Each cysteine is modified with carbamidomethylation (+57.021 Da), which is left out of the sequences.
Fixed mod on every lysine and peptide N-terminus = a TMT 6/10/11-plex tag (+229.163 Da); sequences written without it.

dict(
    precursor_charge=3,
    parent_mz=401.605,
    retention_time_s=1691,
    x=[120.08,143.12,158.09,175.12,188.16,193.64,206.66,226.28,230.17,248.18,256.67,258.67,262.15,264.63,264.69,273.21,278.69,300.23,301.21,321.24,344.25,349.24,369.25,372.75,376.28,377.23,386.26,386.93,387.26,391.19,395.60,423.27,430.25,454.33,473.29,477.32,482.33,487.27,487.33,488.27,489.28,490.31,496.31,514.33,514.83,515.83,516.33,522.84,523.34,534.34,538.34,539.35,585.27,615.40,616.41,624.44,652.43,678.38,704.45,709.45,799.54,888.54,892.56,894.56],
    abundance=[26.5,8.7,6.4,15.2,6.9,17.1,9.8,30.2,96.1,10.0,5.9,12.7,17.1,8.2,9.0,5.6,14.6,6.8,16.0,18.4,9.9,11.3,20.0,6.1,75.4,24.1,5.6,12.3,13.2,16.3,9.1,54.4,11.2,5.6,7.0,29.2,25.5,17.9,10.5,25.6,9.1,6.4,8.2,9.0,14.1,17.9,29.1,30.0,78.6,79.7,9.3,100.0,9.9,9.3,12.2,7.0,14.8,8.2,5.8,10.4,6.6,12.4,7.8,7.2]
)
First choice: RLGIGTK
Match probability: 0.99
PTMs: only the fixed ones
Molecular formula: C48[13C]8H101N13[15N]2O13
Intensity explained: 43%
Bond coverage: 6 of 6
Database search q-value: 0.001
Source protein: N-alpha-acetyltransferase 50 (NAA50, Q9GZZ1)
Position in protein: 85-91
Measured neutral mass: 1201.793 Da
Order not fixed by the main ion series: none
Fragment annotation:
193.64,b1^2
230.17,whole tag
258.67,y3-H2O^2
278.69,b3^2
376.28,y1
386.26,b1
395.60,parent-H2O^3
477.32,y2
482.33,b2-NH3
516.33,y3-H2O
534.34,y3
539.35,b3-NH3
652.43,b4-NH3
704.45,y5
709.45,b5-NH3

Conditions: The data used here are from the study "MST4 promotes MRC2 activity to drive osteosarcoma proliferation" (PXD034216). The sample material stems from Homo sapiens. Sample conditions: strain: SaOS-2; material: osteosarcoma cells; tmt mix: MST4 overexpression and empty vector control, three replicates each. Enzymatic digestion was performed using trypsin. Note that the data were acquired on Orbitrap Fusion with HCD fragmentation.